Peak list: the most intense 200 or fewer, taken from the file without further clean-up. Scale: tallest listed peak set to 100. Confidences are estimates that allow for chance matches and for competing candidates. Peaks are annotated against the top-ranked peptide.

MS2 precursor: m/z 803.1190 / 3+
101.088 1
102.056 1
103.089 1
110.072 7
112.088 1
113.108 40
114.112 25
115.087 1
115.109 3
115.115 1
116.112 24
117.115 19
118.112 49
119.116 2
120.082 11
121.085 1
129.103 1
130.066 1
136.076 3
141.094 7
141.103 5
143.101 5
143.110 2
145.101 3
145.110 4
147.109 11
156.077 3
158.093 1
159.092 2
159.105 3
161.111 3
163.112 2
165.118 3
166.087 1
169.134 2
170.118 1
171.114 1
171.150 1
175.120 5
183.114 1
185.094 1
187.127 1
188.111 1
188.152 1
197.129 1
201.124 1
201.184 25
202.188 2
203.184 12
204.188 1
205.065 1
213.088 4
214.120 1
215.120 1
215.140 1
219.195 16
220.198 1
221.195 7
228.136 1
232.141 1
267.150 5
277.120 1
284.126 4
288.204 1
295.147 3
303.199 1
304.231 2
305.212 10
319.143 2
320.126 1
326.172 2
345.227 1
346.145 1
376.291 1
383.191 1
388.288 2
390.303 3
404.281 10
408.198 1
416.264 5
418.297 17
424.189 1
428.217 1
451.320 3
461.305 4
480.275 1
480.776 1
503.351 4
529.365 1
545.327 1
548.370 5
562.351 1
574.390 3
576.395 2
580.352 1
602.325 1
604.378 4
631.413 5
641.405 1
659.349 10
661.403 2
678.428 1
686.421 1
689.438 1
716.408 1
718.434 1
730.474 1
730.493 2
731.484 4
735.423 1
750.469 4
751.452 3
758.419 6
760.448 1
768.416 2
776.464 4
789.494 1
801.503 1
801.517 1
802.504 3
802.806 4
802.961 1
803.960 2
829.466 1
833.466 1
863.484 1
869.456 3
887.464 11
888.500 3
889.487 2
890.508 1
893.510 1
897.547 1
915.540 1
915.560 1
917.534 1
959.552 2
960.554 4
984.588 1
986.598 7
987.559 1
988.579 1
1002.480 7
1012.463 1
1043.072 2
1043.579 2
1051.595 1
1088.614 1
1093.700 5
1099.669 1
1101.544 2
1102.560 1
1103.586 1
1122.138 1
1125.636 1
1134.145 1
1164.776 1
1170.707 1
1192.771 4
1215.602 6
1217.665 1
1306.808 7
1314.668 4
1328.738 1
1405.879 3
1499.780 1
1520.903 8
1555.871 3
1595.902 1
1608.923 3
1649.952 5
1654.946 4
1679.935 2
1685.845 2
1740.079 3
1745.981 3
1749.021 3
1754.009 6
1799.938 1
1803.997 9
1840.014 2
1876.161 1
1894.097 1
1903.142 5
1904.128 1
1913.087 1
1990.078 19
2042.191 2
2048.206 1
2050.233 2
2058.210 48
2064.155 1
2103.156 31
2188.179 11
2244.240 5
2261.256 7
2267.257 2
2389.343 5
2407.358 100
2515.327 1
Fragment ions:
m/z 175.120: y1 +R
m/z 232.141: y2 +G
m/z 345.227: y3 +L
m/z 416.264: y4 +A
m/z 602.325: y6 +GE
m/z 659.349: y7 +G
m/z 758.419: y8 +V
m/z 887.464: y9 +E
m/z 1002.480: y10 +D
m/z 1101.544: y11 +V
m/z 1215.602: y12 +N
m/z 1314.668: y13 +V
m/z 1803.997: y15 +GK[iTRAQ8plex]
m/z 1990.078: y16 +W
m/z 418.297: b1 +[iTRAQ8plex]-L
m/z 604.378: b2 +W
m/z 661.403: b3 +G
m/z 1093.700: b4 +K[iTRAQ8plex]
m/z 1192.771: b5 +V
m/z 1306.808: b6 +N
m/z 1405.879: b7 +V
m/z 1520.903: b8 +D
m/z 1649.952: b9 +E
m/z 1749.021: b10 +V
m/z 1088.614: b15^2+
m/z 158.093: y1-NH3
m/z 869.456: y9-H2O
m/z 987.559: b13-H2O^2+
m/z 390.303: a1
m/z 1164.776: a5
m/z 2407.358: prec
m/z 214.120: int. VGG
m/z 428.217: int. VNVD
m/z 102.056: imm. E
m/z 112.088: imm. R-NH3
m/z 159.092: imm. W
m/z 305.212: tag ion
m/z 113.108: tag reporter
m/z 114.112: tag reporter
m/z 115.109: tag reporter
m/z 115.115: tag reporter
m/z 116.112: tag reporter
m/z 117.115: tag reporter
m/z 118.112: tag reporter
m/z 119.116: tag reporter
Top hit: [iTRAQ8plex]-LWGK[iTRAQ8plex]VNVDEVGGEALGR
Est. probability: 0.99
Modifications: an iTRAQ 8-plex tag on the N-terminus and an iTRAQ 8-plex tag on K4
Formula: C93[13C]14H175N29[15N]2O31
Theoretical neutral mass: 2406.3481 Da
Share of listed intensity explained: 48%
Bonds covered: 15 of 16
Cleavage: one end was not made by the enzyme

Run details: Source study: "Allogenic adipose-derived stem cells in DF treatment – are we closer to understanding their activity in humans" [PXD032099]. The sample is from Homo sapiens. Sample details: material: wound scraping; clinical group: neuropathic diabetic foot ulcer. Proteins were proteolysed with trypsin. Data were collected on Q Exactive. Where isotope peaks gave a fragment's charge, it was converted to its singly charged m/z.